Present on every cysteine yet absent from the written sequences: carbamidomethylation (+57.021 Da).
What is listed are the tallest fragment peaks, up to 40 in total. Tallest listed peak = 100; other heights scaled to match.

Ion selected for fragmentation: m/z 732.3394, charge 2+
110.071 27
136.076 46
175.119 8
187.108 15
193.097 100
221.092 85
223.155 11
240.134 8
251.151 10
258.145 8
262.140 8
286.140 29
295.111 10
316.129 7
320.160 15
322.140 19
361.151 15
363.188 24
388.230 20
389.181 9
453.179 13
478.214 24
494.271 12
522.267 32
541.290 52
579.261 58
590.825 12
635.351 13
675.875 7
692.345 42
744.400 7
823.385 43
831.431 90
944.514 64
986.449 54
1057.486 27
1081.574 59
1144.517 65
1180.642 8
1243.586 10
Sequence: GYVSAYMITDTDK
Conf.: 0.99
Monoisotopic mass: 1462.6650 Da | Bonds covered: 9 of 12 | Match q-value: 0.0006 | Residues the ladder does not order: G1-Y2, A5-Y6, D12-K13
Fragment ions:
| m/z | ion |
|---|---|
| 136.076 | immonium Y |
| 187.108 | internal VS |
| 193.097 | a2 |
| 221.092 | b2 |
| 240.134 | internal VSA-H2O |
| 258.145 | internal VSA |
| 262.140 | y2 |
| 295.111 | internal YM |
| 320.160 | b3 |
| 322.140 | internal SAY |
| 363.188 | y3 |
| 389.181 | b4-H2O |
| 453.179 | internal SAYM |
| 478.214 | y4 |
| 579.261 | y5 |
| 692.345 | y6 |
| 823.385 | y7 |
| 1057.486 | y9 |
| 1144.517 | y10 |
| 1243.586 | y11 |

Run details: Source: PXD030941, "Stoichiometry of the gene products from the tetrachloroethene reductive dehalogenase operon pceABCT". The analysed material came from Dehalobacter restrictus. Digestion was done with trypsin. MS/MS on Orbitrap Exploris 480, fragmentation by HCD.